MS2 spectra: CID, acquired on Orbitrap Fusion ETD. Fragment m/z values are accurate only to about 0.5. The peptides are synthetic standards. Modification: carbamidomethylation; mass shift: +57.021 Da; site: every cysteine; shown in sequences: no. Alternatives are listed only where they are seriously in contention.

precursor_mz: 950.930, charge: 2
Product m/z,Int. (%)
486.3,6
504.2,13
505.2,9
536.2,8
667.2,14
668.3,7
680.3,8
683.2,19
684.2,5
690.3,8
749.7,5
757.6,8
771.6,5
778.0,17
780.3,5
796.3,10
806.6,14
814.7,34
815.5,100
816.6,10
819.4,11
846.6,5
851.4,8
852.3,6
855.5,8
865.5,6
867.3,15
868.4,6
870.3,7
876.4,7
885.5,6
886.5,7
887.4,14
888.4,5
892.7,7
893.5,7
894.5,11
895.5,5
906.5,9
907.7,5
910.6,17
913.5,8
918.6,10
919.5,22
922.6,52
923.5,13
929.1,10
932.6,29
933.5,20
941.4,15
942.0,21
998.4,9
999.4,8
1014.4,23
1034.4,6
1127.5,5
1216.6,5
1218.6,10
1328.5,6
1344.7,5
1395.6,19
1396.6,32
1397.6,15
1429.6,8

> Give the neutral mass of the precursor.
The m/z less the proton mass (1.00728), all multiplied by 2, is 1899.845 Da.

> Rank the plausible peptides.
{"AWDVTSNIFAIM[Oxidation]NCDK": "99%"}

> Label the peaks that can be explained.
1014.4 y8
942.0 parent-H2O^2
683.2 y5
867.3 y7
887.4 b8
796.3 y6
1218.6 b11
906.5 y15-H2O^2
536.2 y4
1429.6 y12
870.3 b8-NH3
1328.5 y11
868.4 y7 M+1
1034.4 b9
888.4 b8 M+1
684.2 y5 M+1
1127.5 y9

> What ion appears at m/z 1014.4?
The peak at m/z 1014.4 is assigned to y8, which represents the last 8 residues (FAIMNCDK), charge 1+.

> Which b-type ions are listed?
b8, b9 and b11.